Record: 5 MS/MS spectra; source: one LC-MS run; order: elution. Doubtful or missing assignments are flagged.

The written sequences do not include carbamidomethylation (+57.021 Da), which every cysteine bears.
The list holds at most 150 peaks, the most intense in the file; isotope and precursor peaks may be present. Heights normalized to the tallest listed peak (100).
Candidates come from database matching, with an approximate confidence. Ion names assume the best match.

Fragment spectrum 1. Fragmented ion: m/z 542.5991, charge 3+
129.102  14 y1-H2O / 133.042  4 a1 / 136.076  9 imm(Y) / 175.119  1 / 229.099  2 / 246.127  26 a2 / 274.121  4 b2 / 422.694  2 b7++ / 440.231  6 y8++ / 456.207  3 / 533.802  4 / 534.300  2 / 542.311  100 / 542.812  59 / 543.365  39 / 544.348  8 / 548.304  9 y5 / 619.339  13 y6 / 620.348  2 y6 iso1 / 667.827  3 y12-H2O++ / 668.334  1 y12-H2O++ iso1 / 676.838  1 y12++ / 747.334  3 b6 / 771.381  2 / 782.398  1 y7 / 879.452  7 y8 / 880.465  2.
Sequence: CLETKDPYASGKEK
Est. probability: 90%
Chemical formula: C69H112N18O25S
Precursor mass error: -0.7 ppm
Intensity explained: 32%
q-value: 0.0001

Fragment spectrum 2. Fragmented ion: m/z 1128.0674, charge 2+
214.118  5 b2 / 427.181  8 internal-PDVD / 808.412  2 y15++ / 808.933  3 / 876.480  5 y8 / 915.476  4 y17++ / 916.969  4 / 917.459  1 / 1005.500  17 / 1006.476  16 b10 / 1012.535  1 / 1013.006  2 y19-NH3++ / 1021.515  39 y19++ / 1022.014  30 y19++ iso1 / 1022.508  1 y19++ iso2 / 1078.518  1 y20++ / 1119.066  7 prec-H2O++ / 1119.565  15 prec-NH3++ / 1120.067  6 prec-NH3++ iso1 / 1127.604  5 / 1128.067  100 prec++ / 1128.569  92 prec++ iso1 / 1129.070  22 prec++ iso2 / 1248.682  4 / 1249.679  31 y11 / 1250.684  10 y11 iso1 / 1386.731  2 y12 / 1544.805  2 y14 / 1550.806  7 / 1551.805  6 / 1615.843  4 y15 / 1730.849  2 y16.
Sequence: VNPDVDAGTHPYISTGLKENK
Est. probability: 90%
Chemical formula: C98H155N27O34
Precursor mass error: -1.2 ppm
Intensity explained: 89%
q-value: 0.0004

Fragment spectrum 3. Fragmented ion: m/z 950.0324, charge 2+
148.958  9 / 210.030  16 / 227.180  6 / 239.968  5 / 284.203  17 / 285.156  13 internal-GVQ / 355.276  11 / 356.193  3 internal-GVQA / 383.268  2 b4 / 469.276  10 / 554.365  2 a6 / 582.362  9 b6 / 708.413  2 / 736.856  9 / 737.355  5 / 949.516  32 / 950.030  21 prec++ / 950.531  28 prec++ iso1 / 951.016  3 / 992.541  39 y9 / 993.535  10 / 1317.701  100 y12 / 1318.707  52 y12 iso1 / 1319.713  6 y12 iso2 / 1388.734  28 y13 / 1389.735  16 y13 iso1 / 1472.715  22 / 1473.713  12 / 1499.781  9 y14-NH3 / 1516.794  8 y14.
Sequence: LLGVQAPEVPSFASLKDK
Est. probability: 60%

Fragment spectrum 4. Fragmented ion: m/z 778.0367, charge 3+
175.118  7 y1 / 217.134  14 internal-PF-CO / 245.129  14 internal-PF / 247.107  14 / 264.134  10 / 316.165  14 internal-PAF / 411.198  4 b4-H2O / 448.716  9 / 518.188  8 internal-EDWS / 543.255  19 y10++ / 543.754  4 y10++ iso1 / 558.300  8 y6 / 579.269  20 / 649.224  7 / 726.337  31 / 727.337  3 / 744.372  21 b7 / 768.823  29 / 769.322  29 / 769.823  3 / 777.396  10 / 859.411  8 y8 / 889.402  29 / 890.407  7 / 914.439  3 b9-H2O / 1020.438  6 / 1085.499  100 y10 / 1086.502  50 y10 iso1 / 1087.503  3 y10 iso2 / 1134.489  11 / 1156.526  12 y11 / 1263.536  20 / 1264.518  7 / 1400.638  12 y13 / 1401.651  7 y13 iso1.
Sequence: QNSVPAFTSPFAPEDWSAGAPR
Est. probability: 90%
Chemical formula: C105H150N28O33
Precursor mass error: -1.6 ppm
Intensity explained: 55%
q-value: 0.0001

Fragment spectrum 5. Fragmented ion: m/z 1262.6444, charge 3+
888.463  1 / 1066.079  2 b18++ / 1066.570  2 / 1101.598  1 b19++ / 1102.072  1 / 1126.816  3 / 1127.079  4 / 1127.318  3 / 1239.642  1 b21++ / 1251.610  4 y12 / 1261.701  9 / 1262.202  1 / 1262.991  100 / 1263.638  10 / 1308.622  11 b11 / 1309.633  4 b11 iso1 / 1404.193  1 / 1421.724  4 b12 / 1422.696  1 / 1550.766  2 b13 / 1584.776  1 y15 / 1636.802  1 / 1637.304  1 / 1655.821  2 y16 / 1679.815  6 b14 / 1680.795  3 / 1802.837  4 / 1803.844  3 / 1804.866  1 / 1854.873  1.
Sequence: LFREIMSSCLALEEPLKIAYLGPEGTFTQAAAMK
Est. probability: 60%

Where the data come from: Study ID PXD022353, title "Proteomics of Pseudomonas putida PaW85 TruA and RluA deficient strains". Material from Pseudomonas putida KT2440 was analysed. Recorded for this sample: strain: PaW85 (KT2440 isogenic); material: whole cells; genotype: wild type; medium: M9 glucose + casamino acids; time: mid-log phase. The peptides result from digestion with trypsin. The data come from LTQ Orbitrap XL.